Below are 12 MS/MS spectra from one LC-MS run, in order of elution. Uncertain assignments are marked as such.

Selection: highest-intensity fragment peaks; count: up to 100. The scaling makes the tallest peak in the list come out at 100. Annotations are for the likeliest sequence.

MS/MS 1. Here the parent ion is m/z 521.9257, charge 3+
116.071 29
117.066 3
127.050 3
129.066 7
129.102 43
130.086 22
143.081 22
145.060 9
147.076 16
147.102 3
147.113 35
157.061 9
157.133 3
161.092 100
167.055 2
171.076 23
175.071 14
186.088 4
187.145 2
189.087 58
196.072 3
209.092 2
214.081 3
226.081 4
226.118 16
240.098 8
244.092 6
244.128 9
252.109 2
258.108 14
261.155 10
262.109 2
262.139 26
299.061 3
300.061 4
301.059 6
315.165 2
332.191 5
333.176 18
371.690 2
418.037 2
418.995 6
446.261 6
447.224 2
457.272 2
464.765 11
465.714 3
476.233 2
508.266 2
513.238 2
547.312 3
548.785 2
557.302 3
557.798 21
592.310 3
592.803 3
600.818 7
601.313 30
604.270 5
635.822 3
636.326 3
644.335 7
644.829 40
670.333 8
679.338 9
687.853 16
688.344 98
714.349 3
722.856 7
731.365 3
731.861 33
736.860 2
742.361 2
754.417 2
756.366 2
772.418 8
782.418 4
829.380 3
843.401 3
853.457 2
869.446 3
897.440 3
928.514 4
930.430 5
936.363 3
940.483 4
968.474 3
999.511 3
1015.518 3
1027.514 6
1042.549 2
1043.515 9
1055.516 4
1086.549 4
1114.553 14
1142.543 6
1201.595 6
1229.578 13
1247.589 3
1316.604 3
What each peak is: 147.113 -> y1 +K; 262.139 -> y2 +N[Deamidated]; 333.176 -> y3 +A; 446.261 -> y4 +L; 547.312 -> y5 +T; 772.418 -> y7 +PQ; 928.514 -> y8 +R; 464.765 -> y8^2; 557.798 -> y10^2 +AD; 601.313 -> y11^2 +S; 644.829 -> y12^2 +S; 688.344 -> y13^2 +S; 731.861 -> y14^2 +S; 189.087 -> b2 +TS; 129.102 -> y1-H2O; 130.086 -> y1-NH3; 244.128 -> y2-H2O; 315.165 -> y3-H2O; 754.417 -> y7-H2O; 548.785 -> y10-H2O^2; 592.310 -> y11-H2O^2; 592.803 -> y11-NH3^2; 635.822 -> y12-H2O^2; 679.338 -> y13-H2O^2; 722.856 -> y14-H2O^2; 171.076 -> b2-H2O; 258.108 -> b3-H2O; 161.092 -> a2; 147.076 -> int(SS-CO); 157.061 -> int(SS-H2O); 175.071 -> int(SS); 226.118 -> int(PQ); 636.326 -> y12-H2O^2 13C
Match: TSSSSADRPQTLAN[Deamidated]K
Match confidence: very likely, 95%

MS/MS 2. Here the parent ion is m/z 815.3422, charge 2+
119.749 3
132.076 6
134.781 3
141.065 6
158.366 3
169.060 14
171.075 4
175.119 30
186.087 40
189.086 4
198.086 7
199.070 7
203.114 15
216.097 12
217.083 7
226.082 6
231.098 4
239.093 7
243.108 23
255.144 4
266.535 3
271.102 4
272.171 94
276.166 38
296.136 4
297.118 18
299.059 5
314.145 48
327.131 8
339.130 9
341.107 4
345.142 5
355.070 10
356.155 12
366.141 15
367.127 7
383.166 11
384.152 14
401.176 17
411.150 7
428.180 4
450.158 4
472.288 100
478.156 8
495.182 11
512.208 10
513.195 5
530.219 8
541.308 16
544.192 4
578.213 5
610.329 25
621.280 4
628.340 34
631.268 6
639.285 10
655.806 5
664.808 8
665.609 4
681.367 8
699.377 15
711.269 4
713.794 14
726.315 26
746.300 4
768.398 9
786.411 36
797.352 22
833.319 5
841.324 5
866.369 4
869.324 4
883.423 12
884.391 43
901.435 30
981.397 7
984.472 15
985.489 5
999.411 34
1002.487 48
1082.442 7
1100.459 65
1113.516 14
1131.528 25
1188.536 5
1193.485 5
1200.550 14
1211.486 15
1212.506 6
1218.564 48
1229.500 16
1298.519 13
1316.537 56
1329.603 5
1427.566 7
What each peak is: 175.119 -> y1 +R; 276.166 -> y2 +T; 472.288 -> y4 +PV; 639.285 -> y5 +S[Phospho]; 726.315 -> y6 +S; 797.352 -> y7 +A; 884.391 -> y8 +S; 999.411 -> y9 +D; 1100.459 -> y10 +T; 1229.500 -> y11 +E; 1316.537 -> y12 +S; 186.087 -> b2 +AN; 314.145 -> b3 +Q; 401.176 -> b4 +S; 530.219 -> b5 +E; 631.268 -> b6 +T; 746.300 -> b7 +D; 833.319 -> b8 +S; 541.308 -> y5-H3PO4; 621.280 -> y5-H2O; 628.340 -> y6-H3PO4; 699.377 -> y7-H3PO4; 786.411 -> y8-H3PO4; 866.369 -> y8-H2O; 901.435 -> y9-H3PO4; 981.397 -> y9-H2O; 1002.487 -> y10-H3PO4; 1082.442 -> y10-H2O; 1131.528 -> y11-H3PO4; 1211.486 -> y11-H2O; 1218.564 -> y12-H3PO4; 1298.519 -> y12-H2O; 1427.566 -> y13-NH3; 713.794 -> y13-H2O^2; 169.060 -> b2-NH3; 296.136 -> b3-H2O; 297.118 -> b3-NH3; 383.166 -> b4-H2O; 384.152 -> b4-NH3; 512.208 -> b5-H2O; 513.195 -> b5-NH3; 189.086 -> int(SE-CO); 198.086 -> int(QS-H2O); 199.070 -> int(SE-H2O); 216.097 -> int(QS); 217.083 -> int(SE); 231.098 -> int(ET); 243.108 -> int(NQ); 327.131 -> int(QSE-H2O); 345.142 -> int(QSE)
Match: ANQSETDSASS[Phospho]PVTR
Match confidence: near certain, 99%

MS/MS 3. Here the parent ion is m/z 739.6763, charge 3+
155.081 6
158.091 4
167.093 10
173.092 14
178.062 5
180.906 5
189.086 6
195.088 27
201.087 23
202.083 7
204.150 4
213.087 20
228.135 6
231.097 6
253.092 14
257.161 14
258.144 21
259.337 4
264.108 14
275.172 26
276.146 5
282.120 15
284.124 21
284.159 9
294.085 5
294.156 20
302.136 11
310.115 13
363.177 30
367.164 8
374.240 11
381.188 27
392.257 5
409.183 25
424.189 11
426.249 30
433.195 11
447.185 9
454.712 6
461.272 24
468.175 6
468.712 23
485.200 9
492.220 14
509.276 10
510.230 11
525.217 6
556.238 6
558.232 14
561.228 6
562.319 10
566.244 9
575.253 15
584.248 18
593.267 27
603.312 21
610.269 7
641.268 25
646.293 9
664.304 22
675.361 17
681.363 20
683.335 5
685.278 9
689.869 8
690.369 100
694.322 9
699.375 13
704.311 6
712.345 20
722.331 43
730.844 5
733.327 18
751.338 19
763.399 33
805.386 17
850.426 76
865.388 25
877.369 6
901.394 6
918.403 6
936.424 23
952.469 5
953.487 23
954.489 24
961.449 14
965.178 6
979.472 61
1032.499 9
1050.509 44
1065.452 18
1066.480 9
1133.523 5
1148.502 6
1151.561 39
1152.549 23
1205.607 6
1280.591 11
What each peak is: 275.172 -> y2 +QK; 374.240 -> y3 +V; 461.272 -> y4 +S; 562.319 -> y5 +T; 763.399 -> y7 +SN; 850.426 -> y8 +S; 979.472 -> y9 +E; 1050.509 -> y10 +A; 1151.561 -> y11 +T; 1280.591 -> y12 +E; 195.088 -> b2 +GH; 282.120 -> b3 +S; 381.188 -> b4 +V; 593.267 -> b6 +PD; 664.304 -> b7 +A; 751.338 -> b8 +S; 865.388 -> b9 +N; 433.195 -> b9^2; 936.424 -> b10 +A; 468.712 -> b10^2; 1065.452 -> b11 +E; 257.161 -> y2-H2O; 258.144 -> y2-NH3; 961.449 -> y9-H2O; 1032.499 -> y10-H2O; 264.108 -> b3-H2O; 363.177 -> b4-H2O; 575.253 -> b6-H2O; 646.293 -> b7-H2O; 367.164 -> b8-H2O^2; 424.189 -> b9-H2O^2; 1148.502 -> b12-H2O; 610.269 -> b13-H2O^2; 167.093 -> a2; 733.327 -> precursor-H2O^3; 155.081 -> int(TA-H2O); 173.092 -> int(TA); 189.086 -> int(TS); 201.087 -> int(AE); 202.083 -> int(SN); 213.087 -> int(PD); 228.135 -> int(VQ); 231.097 -> int(ET); 284.124 -> int(PDA); 284.159 -> int(SVP); 302.136 -> int(AET); 485.200 -> int(PDASN); 556.238 -> int(PDASNA)
Match: GHSVPDASNAETAESSNTSVQK selected as M+1
Match confidence: near certain, 99%

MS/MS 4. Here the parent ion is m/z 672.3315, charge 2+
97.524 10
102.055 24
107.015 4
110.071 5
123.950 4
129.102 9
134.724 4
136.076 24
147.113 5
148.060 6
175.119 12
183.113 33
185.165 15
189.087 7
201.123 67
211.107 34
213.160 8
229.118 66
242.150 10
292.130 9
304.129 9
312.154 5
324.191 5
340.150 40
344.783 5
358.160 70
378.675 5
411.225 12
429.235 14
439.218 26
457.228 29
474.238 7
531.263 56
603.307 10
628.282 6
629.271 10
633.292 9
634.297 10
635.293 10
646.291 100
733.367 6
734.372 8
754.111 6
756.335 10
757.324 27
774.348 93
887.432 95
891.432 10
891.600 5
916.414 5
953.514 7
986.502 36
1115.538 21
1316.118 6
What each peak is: 175.119 -> y1 +R; 474.238 -> y4 +GNQ; 531.263 -> y5 +G; 646.291 -> y6 +N[Deamidated]; 774.348 -> y7 +Q; 887.432 -> y8 +L; 986.502 -> y9 +V; 1115.538 -> y10 +E; 229.118 -> b2 +EV; 358.160 -> b3 +E; 457.228 -> b4 +V; 757.324 -> y7-NH3; 211.107 -> b2-H2O; 340.150 -> b3-H2O; 439.218 -> b4-H2O; 102.055 -> a1; 201.123 -> a2; 429.235 -> a4; 185.165 -> int(VL-CO); 213.160 -> int(VL); 242.150 -> int(LQ)
Match: EVEVLQN[Deamidated]GGNQR
Match confidence: near certain, 99%

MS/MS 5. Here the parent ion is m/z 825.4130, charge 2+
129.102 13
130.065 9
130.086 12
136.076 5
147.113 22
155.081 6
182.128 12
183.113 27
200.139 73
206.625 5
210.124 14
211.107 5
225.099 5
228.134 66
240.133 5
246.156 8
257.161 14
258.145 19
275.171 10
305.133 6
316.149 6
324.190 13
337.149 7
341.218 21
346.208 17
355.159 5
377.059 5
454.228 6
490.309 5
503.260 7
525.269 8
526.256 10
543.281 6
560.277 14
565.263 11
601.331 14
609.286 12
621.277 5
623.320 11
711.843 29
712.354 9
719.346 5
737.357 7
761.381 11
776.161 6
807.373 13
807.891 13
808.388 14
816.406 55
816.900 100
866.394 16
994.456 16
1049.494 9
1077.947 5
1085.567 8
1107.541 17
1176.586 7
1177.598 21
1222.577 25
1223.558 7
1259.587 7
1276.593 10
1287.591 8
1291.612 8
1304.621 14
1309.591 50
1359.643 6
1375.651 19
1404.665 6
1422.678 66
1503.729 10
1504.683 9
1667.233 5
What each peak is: 147.113 -> y1 +K; 275.171 -> y2 +Q; 346.208 -> y3 +A; 601.331 -> y6 +PSA; 866.394 -> y8 +E[Cation:Na]N; 994.456 -> y9 +Q; 1107.541 -> y10 +L; 1222.577 -> y11 +D; 1309.591 -> y12 +S; 1422.678 -> y13 +L; 711.843 -> y13^2; 761.381 -> y14^2 +V; 228.134 -> b2 +QV; 341.218 -> b3 +L; 543.281 -> b5 +SD; 1049.494 -> b9; 1304.621 -> b12 +PSA; 1375.651 -> b13 +A; 1503.729 -> b14 +Q; 129.102 -> y1-H2O; 130.086 -> y1-NH3; 257.161 -> y2-H2O; 258.145 -> y2-NH3; 1291.612 -> y12-H2O; 1404.665 -> y13-H2O; 210.124 -> b2-H2O; 211.107 -> b2-NH3; 324.190 -> b3-NH3; 525.269 -> b5-H2O; 526.256 -> b5-NH3; 1287.591 -> b12-NH3; 200.139 -> a2; 816.406 -> precursor-H2O^2; 816.900 -> precursor-NH3^2; 316.149 -> int(LSD)
Match: QVLSDLQENPSAAQK with a sodium ion in place of a proton (+21.982 Da); the site is not settled
Match confidence: very likely, 90%

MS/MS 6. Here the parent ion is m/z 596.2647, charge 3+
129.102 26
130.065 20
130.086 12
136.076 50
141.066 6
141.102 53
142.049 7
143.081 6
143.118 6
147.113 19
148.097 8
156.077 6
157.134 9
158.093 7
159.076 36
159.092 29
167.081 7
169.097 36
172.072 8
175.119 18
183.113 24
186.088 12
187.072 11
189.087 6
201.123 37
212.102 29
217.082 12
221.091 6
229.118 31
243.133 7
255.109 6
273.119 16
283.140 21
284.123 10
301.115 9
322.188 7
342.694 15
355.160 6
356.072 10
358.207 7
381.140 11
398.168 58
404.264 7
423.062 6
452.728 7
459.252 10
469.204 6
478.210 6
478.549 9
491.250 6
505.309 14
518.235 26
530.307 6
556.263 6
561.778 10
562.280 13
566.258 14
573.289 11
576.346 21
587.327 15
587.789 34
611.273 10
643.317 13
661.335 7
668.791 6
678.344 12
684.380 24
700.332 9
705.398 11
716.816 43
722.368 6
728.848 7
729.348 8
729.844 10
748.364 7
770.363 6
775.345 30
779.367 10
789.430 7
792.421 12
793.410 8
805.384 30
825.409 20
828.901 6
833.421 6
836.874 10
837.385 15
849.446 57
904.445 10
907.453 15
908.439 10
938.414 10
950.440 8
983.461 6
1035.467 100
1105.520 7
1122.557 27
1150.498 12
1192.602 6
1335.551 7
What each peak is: 175.119 -> y1 +R; 322.188 -> y2 +F; 459.252 -> y3 +H; 573.289 -> y4 +N; 775.345 -> y6 +SD; 938.414 -> y7 +Y; 1035.467 -> y8 +P; 518.235 -> y8^2; 1150.498 -> y9 +D; 611.273 -> y10^2 +A; 1335.551 -> y11 +N; 716.816 -> y12^2 +P; 187.072 -> b2 +N[Deamidated]A; 284.123 -> b3 +P; 355.160 -> b4 +A; 566.258 -> b6 +PN; 158.093 -> y1-NH3; 556.263 -> y4-NH3; 159.076 -> a2; 283.140 -> int(APN); 301.115 -> int(NAD); 398.168 -> int(PNAD); 136.076 -> immonium Y
Match: N[Deamidated]APAPNADPYSDNHFR
Match confidence: likely, 75%
Other contenders: anything else [long shot, 25%]

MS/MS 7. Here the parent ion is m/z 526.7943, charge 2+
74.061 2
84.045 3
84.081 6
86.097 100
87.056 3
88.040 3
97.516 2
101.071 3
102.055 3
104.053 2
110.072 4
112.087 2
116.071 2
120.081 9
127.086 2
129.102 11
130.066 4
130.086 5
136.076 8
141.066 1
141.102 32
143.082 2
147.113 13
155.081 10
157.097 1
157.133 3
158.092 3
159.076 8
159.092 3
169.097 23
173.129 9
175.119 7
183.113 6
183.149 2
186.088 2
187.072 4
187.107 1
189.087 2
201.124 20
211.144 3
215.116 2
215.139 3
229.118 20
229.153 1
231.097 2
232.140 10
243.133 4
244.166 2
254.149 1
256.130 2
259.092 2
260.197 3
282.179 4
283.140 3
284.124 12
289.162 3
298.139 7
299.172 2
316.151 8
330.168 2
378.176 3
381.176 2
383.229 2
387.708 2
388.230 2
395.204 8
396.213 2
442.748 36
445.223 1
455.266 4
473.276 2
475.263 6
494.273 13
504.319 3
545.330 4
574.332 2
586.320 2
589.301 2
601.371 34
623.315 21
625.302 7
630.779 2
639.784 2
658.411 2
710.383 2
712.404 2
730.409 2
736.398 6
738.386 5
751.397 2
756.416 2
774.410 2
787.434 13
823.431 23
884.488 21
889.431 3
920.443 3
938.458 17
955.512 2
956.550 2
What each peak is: 147.113 -> y1 +K; 260.197 -> y2 +I; 504.319 -> y4 +PF; 601.371 -> y5 +P; 730.409 -> y6 +E; 787.434 -> y7 +G; 884.488 -> y8 +P; 442.748 -> y8^2; 169.097 -> b2 +PA; 129.102 -> y1-H2O; 130.086 -> y1-NH3; 712.404 -> y6-H2O; 141.102 -> a2; 127.086 -> int(PG-CO); 155.081 -> int(PG); 159.076 -> int(GE-CO); 187.072 -> int(GE); 284.124 -> int(PGE); 381.176 -> int(PGEP); 455.266 -> int(PPFI); 625.302 -> int(PGEPPF); 84.045 -> immonium E-H2O; 84.081 -> immonium K-NH3; 86.097 -> immonium L/I; 102.055 -> immonium E; 120.081 -> immonium F
Match: PAPGEPPFIK
Match confidence: near certain, 99%

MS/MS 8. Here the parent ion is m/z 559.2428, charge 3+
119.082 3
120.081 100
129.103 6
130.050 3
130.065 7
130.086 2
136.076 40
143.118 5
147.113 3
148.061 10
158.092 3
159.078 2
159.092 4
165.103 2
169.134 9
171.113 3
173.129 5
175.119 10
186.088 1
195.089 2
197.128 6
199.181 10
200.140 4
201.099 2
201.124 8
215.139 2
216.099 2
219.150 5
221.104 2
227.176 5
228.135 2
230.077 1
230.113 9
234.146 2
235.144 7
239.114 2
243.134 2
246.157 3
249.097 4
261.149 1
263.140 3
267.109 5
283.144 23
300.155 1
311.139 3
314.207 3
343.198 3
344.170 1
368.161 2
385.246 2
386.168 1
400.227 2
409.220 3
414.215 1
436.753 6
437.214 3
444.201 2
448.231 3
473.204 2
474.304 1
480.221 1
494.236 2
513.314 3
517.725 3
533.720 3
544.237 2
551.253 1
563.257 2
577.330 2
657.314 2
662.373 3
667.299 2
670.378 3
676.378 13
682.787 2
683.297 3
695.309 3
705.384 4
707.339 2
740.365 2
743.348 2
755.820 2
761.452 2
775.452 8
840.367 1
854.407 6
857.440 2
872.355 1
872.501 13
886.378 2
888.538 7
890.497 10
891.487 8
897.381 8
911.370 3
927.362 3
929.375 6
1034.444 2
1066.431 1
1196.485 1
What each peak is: no ion series assigned
Match: unidentified

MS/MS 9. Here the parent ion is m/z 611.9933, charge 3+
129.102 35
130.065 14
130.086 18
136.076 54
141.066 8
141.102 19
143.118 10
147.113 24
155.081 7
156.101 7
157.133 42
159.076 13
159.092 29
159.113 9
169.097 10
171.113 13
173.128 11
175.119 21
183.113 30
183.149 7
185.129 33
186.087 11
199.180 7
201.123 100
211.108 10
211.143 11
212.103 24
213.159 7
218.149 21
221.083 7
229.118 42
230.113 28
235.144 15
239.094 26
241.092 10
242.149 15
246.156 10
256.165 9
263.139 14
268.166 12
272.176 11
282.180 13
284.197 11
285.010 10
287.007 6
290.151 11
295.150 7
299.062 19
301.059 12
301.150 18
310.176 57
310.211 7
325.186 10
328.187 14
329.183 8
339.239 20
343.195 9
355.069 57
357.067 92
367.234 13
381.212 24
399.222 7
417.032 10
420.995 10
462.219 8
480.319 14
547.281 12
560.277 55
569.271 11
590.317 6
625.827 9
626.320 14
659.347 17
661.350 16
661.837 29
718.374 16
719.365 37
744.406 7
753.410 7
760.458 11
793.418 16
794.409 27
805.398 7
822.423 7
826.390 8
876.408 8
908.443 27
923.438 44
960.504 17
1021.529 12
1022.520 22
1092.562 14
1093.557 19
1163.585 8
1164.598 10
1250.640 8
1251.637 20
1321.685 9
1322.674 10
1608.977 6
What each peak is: 147.113 -> y1 +K; 218.149 -> y2 +A; 462.219 -> y4 +N[Deamidated]E; 590.317 -> y5 +K; 794.409 -> y7 +GF; 1022.520 -> y9 +LD; 1093.557 -> y10 +A; 547.281 -> y10^2; 1164.598 -> y11 +A; 1251.637 -> y12 +S; 626.320 -> y12^2; 1322.674 -> y13 +A; 661.837 -> y13^2; 718.374 -> y14^2 +I; 229.118 -> b2 +EV; 328.187 -> b3 +V; 399.222 -> b4 +A; 129.102 -> y1-H2O; 130.086 -> y1-NH3; 329.183 -> y3-H2O; 719.365 -> y6-H2O; 211.108 -> b2-H2O; 310.176 -> b3-H2O; 381.212 -> b4-H2O; 201.123 -> a2; 212.103 -> int(ASA-H2O); 230.113 -> int(ASA); 256.165 -> int(AIA); 284.197 -> int(VAI); 301.150 -> int(ASAA)
Match: EVVAIASAALDGFKN[Deamidated]EAK
Match confidence: near certain, 99%

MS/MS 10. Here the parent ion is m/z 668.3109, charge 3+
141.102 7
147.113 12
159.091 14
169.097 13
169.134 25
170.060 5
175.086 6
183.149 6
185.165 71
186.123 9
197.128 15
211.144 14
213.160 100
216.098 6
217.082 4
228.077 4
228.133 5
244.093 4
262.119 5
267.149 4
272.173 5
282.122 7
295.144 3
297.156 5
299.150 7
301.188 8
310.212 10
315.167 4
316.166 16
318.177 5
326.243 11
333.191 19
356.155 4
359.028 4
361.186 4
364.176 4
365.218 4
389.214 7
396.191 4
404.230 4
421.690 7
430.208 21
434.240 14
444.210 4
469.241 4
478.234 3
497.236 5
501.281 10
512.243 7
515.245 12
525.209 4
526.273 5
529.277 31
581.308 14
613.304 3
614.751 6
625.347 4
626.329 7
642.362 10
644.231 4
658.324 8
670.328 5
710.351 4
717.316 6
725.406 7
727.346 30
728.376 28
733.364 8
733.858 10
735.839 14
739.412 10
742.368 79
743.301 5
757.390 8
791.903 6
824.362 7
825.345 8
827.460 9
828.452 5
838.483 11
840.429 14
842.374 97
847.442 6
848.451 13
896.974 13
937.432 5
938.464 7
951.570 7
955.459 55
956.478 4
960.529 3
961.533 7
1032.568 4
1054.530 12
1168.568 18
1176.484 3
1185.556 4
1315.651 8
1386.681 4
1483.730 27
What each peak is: 147.113 -> y1 +K; 333.191 -> y2 +W; 434.240 -> y3 +T; 581.308 -> y4 +F; 728.376 -> y5 +F; 1185.556 -> y9; 186.123 -> b2 +GK; 315.167 -> b3 +E; 444.210 -> b4 +E; 515.245 -> b5 +A; 717.316 -> b6 +W[Oxidation]; 1176.484 -> b10; 316.166 -> y2-NH3; 735.839 -> y11-H2O^2; 169.097 -> b2-NH3; 297.156 -> b3-H2O; 497.236 -> b5-H2O; 159.091 -> immonium W
Match: GKEEAW[Oxidation]TDDQVFFTWK
Match confidence: very likely, 90%

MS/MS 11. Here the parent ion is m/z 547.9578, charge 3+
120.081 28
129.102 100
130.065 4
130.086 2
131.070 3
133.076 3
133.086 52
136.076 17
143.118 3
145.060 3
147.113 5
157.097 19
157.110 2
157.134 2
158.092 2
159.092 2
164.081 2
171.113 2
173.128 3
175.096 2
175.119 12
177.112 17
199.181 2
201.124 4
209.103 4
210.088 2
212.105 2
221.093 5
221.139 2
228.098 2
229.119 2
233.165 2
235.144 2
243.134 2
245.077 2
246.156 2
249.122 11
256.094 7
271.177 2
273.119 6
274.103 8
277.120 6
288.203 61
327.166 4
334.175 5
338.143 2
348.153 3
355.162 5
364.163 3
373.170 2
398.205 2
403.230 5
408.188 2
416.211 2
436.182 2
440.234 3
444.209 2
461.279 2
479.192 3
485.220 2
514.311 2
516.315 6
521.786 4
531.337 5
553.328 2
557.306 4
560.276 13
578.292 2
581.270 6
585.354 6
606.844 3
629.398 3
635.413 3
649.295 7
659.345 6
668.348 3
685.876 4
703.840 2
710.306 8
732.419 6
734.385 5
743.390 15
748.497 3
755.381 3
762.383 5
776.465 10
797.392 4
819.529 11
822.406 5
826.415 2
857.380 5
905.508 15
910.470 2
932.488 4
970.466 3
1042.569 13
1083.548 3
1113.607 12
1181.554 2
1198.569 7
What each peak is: 175.119 -> y1 +R; 288.203 -> y2 +L; 403.230 -> y3 +D; 516.315 -> y4 +I; 629.398 -> y5 +I; 776.465 -> y6 +F; 905.508 -> y7 +E; 1042.569 -> y8 +H; 521.786 -> y8^2; 1113.607 -> y9 +A; 557.306 -> y9^2; 606.844 -> y10^2 +V; 685.876 -> y12^2 +GT; 743.390 -> y13^2 +N[Deamidated]; 157.097 -> b2 +GV; 734.385 -> b14^2; 157.110 -> y1-H2O; 158.092 -> y1-NH3; 271.177 -> y2-NH3; 129.102 -> a2; 143.118 -> int(VA-CO); 171.113 -> int(VA); 173.128 -> int(TV-CO); 201.124 -> int(TV); 209.103 -> int(AH); 229.119 -> int(ID); 249.122 -> int(EF-CO); 256.094 -> int(N[Deamidated]GT-H2O); 274.103 -> int(N[Deamidated]GT); 277.120 -> int(EF); 373.170 -> int(VN[Deamidated]GT); 120.081 -> immonium F
Match: GVN[Deamidated]GTVAHEFIIDLR
Match confidence: near certain, 98%

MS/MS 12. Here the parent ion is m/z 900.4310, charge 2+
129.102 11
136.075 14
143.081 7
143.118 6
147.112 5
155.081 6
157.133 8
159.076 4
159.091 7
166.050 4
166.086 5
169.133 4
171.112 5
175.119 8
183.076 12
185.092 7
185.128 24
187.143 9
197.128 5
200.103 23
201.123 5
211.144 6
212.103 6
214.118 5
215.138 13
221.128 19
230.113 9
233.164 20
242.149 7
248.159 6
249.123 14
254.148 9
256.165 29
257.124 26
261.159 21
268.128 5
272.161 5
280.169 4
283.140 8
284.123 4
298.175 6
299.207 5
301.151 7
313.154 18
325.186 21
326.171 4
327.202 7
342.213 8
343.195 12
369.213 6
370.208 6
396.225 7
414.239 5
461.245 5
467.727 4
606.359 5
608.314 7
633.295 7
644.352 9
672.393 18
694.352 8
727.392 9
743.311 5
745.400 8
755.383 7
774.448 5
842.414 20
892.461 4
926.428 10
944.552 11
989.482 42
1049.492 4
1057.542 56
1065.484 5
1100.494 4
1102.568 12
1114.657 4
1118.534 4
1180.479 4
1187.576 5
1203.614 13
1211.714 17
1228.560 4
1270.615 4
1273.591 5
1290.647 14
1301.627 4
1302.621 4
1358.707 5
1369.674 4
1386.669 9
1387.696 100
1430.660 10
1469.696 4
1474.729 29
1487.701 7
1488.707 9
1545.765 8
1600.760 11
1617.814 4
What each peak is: 166.086 -> y1 +F; 313.154 -> y2 +F; 1057.542 -> y8; 1301.627 -> y10 +ED; 1430.660 -> y11 +E; 1600.760 -> y13 +GL; 200.103 -> b2 +AQ; 257.124 -> b3 +G; 370.208 -> b4 +L; 743.311 -> b7 +EED; 1273.591 -> b11; 1386.669 -> b12 +L; 1487.701 -> b13 +T; 183.076 -> b2-NH3; 1469.696 -> b13-H2O; 342.213 -> a4; 644.352 -> int(PRNYL); 745.400 -> int(PRNYLT); 136.075 -> immonium Y; 1302.621 -> y10 13C; 1488.707 -> b13 13C
Match: AQGLEEDPRNYLTFF
Match confidence: near certain, 99%

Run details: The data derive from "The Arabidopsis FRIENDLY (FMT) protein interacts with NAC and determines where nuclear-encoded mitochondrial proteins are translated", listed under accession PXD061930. Sample from Arabidopsis thaliana. The study asks which proteins are near the Arabidopsis FRIENDLY (FMT) protein during translation, using TurboID proximity labelling. Seedlings expressing Turbo-FMT or the Turbo-YFP control were labelled with biotin, with or without prior cycloheximide to block translation. Biotinylated proteins were purified and identified by LC-MS/MS. Experimental condition: material: seedlings; time: 8 days growth, 6 h biotin labelling; medium: liquid medium; extract: streptavidin-purified biotinylated proteins, on-bead trypsin digest. The digestion used trypsin. The measurements were made on Q Exactive Plus.